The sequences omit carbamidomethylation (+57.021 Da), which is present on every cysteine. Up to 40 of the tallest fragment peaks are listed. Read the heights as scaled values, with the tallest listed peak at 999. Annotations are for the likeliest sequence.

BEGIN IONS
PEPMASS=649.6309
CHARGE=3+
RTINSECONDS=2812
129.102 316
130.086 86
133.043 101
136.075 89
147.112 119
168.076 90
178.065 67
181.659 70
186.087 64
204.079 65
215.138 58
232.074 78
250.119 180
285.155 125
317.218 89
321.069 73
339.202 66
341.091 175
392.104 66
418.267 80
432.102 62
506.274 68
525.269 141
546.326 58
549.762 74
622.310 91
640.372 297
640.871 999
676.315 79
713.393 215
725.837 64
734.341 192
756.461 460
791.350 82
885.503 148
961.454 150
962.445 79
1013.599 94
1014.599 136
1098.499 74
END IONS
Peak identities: 676.32 is y6, 791.35 is y7, 961.45 is y9, 1098.50 is y10, 549.76 is y10^2, 734.34 is y14^2, 725.84 is y14-NH3^2, 250.12 is a2, 136.08 is Y immonium
Matches:
1) NYTTPSGQHGIDAMQNGR (90%)
Mods: none; Calculated mass: 1945.8701 Da; Explained intensity: 18%; Protein match: ESX-2 secretion system protein EccA2 (eccA2, P9WPH7); Protein positions: 543-560; Protein's organism: Mycobacterium tuberculosis; Precursor neutral mass: 1945.871 Da
Probably co-isolated: QGVKEPLQTGIK/2 at m/z 649.38, with 147.11 is y1, 186.09 is b2, 285.16 is b3, 317.22 is y3, 418.27 is y4, 546.33 is y5, 756.46 is y7, 885.50 is y8, 1013.60 is y9

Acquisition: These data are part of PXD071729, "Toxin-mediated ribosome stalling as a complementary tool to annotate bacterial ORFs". Sample: Mycobacterium tuberculosis H37Rv. Proteins were digested with trypsin. Instrument = Orbitrap Eclipse.